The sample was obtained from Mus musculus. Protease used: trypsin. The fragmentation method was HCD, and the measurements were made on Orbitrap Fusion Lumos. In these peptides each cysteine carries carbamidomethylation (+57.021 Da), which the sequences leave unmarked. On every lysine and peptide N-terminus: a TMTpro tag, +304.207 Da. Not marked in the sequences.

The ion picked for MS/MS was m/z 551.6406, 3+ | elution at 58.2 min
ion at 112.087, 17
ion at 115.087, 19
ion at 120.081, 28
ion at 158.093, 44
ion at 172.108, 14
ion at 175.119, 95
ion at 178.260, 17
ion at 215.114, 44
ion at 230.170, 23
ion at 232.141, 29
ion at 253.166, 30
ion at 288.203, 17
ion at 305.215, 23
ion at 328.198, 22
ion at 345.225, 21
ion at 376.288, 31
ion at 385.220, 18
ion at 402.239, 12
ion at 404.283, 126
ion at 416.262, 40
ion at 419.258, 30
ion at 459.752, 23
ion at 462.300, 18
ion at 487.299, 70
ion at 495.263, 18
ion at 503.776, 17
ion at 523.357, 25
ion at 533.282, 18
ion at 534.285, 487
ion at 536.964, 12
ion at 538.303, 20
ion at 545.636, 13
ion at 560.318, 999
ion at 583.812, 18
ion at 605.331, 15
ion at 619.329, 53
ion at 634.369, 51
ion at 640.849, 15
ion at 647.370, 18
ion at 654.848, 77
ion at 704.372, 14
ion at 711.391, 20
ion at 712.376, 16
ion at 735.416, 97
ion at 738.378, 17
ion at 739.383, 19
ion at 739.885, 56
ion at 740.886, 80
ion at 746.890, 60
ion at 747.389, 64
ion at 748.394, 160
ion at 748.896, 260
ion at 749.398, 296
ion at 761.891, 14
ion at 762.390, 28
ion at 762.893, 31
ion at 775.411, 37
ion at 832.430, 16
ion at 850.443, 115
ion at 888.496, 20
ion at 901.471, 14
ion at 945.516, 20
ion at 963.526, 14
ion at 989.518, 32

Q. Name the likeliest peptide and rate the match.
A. {"NDLRDTFAALGR": "99%"}

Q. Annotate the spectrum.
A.
y(1) 175.119
y(2) 232.141
y(3) 345.225
y(4) 416.262
y(5) 487.299
y(6) 634.369
y(7) 735.416
y(8) 850.443
y(9)^2+ 503.776
y(10)^2+ 560.318
b(1) 419.258
b(2) 534.285
b(3) 647.370
b(4)^2+ 402.239
b(5)^2+ 459.752
b(7)^2+ 583.812
b(8)^2+ 619.329
b(9)^2+ 654.848
b(10)^2+ 711.391
y(1)-17 158.093
y(2)-17 215.114
y(3)-17 328.198
y(8)-18 832.430
y(9)-17 989.518
y(9)-17^2+ 495.263
b(5)-17 901.471
precursor-18^3+ 545.636
internal DLR 385.220
imm R-17 112.087
imm F 120.081
tag ion 305.215